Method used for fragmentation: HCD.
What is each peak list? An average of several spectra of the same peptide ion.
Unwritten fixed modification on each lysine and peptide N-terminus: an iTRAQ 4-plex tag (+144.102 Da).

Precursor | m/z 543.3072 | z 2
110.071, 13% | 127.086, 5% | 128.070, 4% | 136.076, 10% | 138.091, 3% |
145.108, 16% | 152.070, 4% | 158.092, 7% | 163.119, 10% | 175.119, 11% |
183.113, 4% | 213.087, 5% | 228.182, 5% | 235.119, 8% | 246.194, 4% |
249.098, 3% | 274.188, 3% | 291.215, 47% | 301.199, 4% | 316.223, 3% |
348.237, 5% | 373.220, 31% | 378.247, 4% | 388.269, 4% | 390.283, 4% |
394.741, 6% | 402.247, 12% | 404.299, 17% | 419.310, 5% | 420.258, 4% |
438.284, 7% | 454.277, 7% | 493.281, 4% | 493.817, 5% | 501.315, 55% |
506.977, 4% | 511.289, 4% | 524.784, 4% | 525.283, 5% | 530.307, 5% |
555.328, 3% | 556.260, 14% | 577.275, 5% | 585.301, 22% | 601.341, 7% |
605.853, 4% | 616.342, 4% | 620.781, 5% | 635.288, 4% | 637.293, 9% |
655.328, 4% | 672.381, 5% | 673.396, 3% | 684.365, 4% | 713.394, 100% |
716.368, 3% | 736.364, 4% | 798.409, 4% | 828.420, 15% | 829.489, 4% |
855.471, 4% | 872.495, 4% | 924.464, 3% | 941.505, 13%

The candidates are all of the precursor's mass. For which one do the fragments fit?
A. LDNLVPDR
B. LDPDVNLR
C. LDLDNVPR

Answer: B, LDPDVNLR. Matching b and y ions: 4 for A, 10 for B and 5 for C.

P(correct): 99%
Ion assignments: 145.108: whole tag, 158.092: y1-17, 175.119: y1, 213.087: internal-DP, 373.220: b2, 402.247: y3, 501.315: y4, 585.301: b4, 616.342: y5, 684.365: b5, 713.394: y6, 798.409: b6, 828.420: y7